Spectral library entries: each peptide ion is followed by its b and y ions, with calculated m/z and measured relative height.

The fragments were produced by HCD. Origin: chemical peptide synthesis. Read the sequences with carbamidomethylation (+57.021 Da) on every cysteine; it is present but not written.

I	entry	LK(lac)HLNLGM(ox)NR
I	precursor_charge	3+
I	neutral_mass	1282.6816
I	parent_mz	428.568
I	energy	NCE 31
MZ;Rel. Int.;ion
145.085;18;y2(2+)
175.119;447;y1
218.602;49;y3(2+)
226.137;65;b3(2+)
247.113;56;y4(2+)
282.679;24;b4(2+)
289.162;143;y2
303.655;78;y5(2+)
314.207;119;b2
339.700;675;b5(2+)
417.219;50;y7(2+)
424.753;23;b7(2+)
436.197;198;y3
451.266;756;b3
485.748;90;y8(2+)
493.219;999;y4
498.271;60;b8(2+)
555.292;16;b9(2+)
564.350;154;b4
585.806;186;y9(2+)
606.303;324;y5
678.393;419;b5
720.346;151;y6
791.477;3;b6
833.430;59;y7
848.499;10;b7
//

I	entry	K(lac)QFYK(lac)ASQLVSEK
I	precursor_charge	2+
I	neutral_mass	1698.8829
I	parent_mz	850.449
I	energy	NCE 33
MZ;Rel. Int.;ion
147.113;274;y1
276.155;76;y2
329.182;999;b2
363.187;495;y3
462.256;192;y4
476.250;506;b3
575.340;200;y5
639.314;60;b4
686.361;60;y11(2+)
703.398;107;y6
790.430;301;y7
839.430;79;b5
861.468;577;y8
910.467;130;b6
1061.584;459;y9
1125.557;39;b8
1224.647;433;y10
1371.715;732;y11
1499.774;43;y12
//

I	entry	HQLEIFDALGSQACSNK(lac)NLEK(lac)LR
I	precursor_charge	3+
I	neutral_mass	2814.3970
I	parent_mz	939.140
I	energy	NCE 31
MZ;Rel. Int.;ion
175.119;999;y1
266.125;236;b2
288.203;410;y2
311.171;17;b5(2+)
379.209;123;b3
384.706;28;b6(2+)
442.219;62;b7(2+)
477.738;304;b8(2+)
488.319;459;y3
508.251;278;b4
522.806;9;y7(2+)
534.280;129;b9(2+)
562.790;17;b10(2+)
579.828;42;y8(2+)
606.306;141;b11(2+)
617.362;528;y4
621.336;361;b5
623.344;43;y9(2+)
705.854;70;b13(2+)
730.446;256;y5
738.877;39;y11(2+)
768.404;259;b6
785.870;17;b14(2+)
829.386;19;b15(2+)
844.489;522;y6
883.431;288;b7
954.468;701;b8
1024.507;16;y17(2+)
1043.487;49;b18(2+)
1044.605;235;y7
1067.552;348;b9
1098.042;60;y18(2+)
1124.573;241;b10
1158.648;190;y8
1211.605;88;b11
1219.105;5;y20(2+)
1245.680;199;y9
1339.664;55;b12
1405.710;53;y10
1410.701;29;b13
//

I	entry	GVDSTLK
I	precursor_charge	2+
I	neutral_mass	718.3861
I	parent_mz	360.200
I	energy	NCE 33
MZ;Rel. Int.;ion
147.113;999;y1
157.097;65;b2
260.197;202;y2
361.245;200;y3
//

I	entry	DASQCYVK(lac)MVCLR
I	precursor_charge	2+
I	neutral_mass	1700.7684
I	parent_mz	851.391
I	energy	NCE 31
MZ;Rel. Int.;ion
175.119;999;y1
187.071;704;b2
288.203;237;y2
402.162;192;b4
512.724;35;b8(2+)
547.302;20;y4
570.799;10;y8(2+)
627.778;75;b10(2+)
678.343;6;y5
714.843;14;y10(2+)
764.336;14;b12(2+)
1024.440;25;b8
1140.590;6;y8
1586.749;24;y12
//

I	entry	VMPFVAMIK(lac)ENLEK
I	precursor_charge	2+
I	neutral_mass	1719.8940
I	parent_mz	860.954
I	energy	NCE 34
MZ;Rel. Int.;ion
147.113;429;y1
231.116;150;b2
276.155;131;y2
389.239;179;y3
475.237;112;b4
503.282;452;y4
632.325;375;y5
832.441;867;y6
945.525;450;y7
1076.566;535;y8
1147.603;999;y9
1246.671;712;y10
1393.740;284;y11
1490.792;286;y12
//

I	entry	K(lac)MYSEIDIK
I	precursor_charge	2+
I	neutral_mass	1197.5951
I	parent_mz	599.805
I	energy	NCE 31
MZ;Rel. Int.;ion
147.113;861;y1
260.197;612;y2
309.179;14;y5(2+)
332.164;473;b2
375.224;243;y3
488.308;289;y4
495.227;291;b3
617.350;197;y5
704.383;290;y6
711.302;36;b5
824.386;13;b6
867.446;999;y7
939.413;30;b7
998.486;334;y8
//